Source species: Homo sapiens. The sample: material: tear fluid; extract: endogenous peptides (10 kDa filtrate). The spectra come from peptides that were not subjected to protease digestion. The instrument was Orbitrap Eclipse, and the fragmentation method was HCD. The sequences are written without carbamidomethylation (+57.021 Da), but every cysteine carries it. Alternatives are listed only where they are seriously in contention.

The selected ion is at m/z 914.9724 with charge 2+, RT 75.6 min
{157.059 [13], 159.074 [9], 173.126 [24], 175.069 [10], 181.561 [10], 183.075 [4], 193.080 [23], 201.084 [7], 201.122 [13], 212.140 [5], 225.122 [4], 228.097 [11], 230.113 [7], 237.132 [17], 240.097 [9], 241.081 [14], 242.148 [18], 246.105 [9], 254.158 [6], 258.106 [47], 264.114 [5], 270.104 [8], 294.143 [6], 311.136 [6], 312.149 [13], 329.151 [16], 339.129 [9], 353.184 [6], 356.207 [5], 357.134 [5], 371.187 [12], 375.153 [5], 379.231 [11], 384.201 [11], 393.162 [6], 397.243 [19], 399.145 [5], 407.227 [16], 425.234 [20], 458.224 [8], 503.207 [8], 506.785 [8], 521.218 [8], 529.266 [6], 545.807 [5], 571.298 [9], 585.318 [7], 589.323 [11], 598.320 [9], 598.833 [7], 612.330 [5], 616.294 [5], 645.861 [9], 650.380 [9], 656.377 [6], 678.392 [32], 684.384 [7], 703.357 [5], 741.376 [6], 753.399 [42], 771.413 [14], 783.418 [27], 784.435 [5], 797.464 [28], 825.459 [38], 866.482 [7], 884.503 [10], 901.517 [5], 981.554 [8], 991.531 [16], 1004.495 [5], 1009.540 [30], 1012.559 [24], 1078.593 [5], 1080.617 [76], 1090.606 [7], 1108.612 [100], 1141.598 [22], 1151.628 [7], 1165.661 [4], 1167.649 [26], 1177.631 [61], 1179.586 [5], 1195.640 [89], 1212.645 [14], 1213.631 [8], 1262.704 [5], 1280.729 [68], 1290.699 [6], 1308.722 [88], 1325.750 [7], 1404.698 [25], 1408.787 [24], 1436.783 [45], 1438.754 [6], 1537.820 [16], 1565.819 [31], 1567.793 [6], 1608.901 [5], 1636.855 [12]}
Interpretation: [Gln->pyro-Glu]-QLSLPRFPSVSLQEASS
Reliability: 99%
Alternative assignments: none close
Matched intensity: 73%
Bond coverage: 12 of 16
From protein: Proline-rich protein 4 (PRR4, Q16378)
Protein positions: 101-117
Species: Homo sapiens
Residues whose order the peaks leave open: Q1-L2, P5-R6, P8-S9
Peak identities:
b10 1108.612
b11 1195.640
b12 1308.722
a10 1080.617
a12 1280.729
b11-H2O 1177.631
internal-QE 258.106
b13 1436.783
b7 825.459
b6 678.392
b14 1565.819
b9 1009.540
a7 797.464
b14++ 783.418
a11 1167.649
y13 1404.698
internal-LS-CO 173.126
a13 1408.787
y2 193.080
b4 425.234
a4 397.243
internal-LQ 242.148
a14 1537.820
b9-H2O 991.531
b4-H2O 407.227
b3 312.149
internal-LS 201.122
b15 1636.855
b11-H2O++ 589.323
y2-H2O 175.069
b12-H2O++ 645.861
internal-QE-H2O 240.097
y3-H2O 246.105
b11++ 598.320
internal-AS 159.074
y5 521.218
internal-SLQE 458.224
y5-H2O 503.207
internal-EA 201.084
b10-H2O 1090.606
internal-QE-CO 230.113
b3-H2O 294.143
internal-PR 254.158
y4 393.162
b12-H2O 1290.699
y4-H2O 375.153
y10 1004.495
b10-H2O++ 545.807
y3 264.114
y6-H2O 616.294
internal-PSVSLQ 612.330
b2 225.122
internal-EA-H2O 183.075